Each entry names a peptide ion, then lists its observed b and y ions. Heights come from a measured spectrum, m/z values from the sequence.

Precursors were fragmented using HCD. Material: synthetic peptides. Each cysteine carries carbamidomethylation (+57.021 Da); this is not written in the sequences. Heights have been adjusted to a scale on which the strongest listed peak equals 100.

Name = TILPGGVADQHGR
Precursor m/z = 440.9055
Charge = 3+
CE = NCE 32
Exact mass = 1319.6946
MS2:
(175.119 3%) y1
(185.103 1%) y3 2+
(215.139 54%) b2
(232.140 9%) y2
(249.133 2%) y4 2+
(306.646 2%) y5 2+
(328.223 3%) b3
(342.165 6%) y6 2+
(369.199 10%) y3
(391.699 3%) y7 2+
(420.210 9%) y8 2+
(448.720 22%) y9 2+
(497.258 100%) y4
(553.789 7%) y11 2+
(612.285 14%) y5
(683.322 35%) y6
(782.390 4%) y7
(839.412 10%) y8
(896.433 34%) y9
(993.486 3%) y10

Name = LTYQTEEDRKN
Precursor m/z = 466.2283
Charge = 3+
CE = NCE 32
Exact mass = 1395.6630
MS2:
(133.061 2%) y1
(209.132 5%) y3 2+
(215.139 28%) b2
(261.156 4%) y2
(266.646 3%) y4 2+
(331.167 3%) y5 2+
(395.688 2%) y6 2+
(417.257 22%) y3
(446.212 19%) y7 2+
(510.241 29%) y8 2+
(532.284 18%) y4
(591.773 60%) y9 2+
(642.297 46%) y10 2+
(661.326 28%) y5
(790.369 30%) y6
(891.417 100%) y7
(1019.475 24%) y8

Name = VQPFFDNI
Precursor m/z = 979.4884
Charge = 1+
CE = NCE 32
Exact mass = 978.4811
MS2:
(228.134 41%) b2
(246.145 13%) y2
(325.187 4%) b3
(361.172 4%) y3
(508.240 14%) y4
(619.324 4%) b5
(655.309 3%) y5
(734.351 17%) b6
(752.361 100%) y6

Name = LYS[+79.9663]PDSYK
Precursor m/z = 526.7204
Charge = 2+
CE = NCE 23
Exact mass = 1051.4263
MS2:
(147.113 7%) y1
(277.155 47%) b2
(310.176 2%) y2
(397.208 10%) y3
(444.153 26%) b3
(470.178 22%) y7 2+
(512.235 4%) y4
(609.288 52%) y5
(656.233 5%) b5
(776.286 100%) y6
(939.350 37%) y7